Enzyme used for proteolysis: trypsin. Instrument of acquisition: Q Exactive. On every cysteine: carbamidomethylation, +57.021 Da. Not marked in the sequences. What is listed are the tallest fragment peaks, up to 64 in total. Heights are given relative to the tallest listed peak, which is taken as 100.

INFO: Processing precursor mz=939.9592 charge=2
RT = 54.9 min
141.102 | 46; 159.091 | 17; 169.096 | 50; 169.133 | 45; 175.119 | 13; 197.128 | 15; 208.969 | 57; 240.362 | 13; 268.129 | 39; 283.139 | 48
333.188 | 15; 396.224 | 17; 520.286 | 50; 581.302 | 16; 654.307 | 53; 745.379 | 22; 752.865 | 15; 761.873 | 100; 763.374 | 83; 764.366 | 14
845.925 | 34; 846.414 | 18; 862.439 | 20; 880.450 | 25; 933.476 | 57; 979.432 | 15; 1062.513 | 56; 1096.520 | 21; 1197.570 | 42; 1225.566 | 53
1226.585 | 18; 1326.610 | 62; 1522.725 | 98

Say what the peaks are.
333.19: y2; 581.30: y4; 880.45: y7; 1096.52: y9; 1197.57: y10; 1326.61: y11; 1522.73: y13; 761.87: y13++; 862.44: y7-H2O; 752.87: y13-H2O++; 268.13: b3-H2O; 141.10: int(PA-CO); 169.10: int(PA); 169.13: int(PV-CO); 197.13: int(PV); 159.09: immonium W

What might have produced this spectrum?
TSPAPVETSELGEFTWK, 99%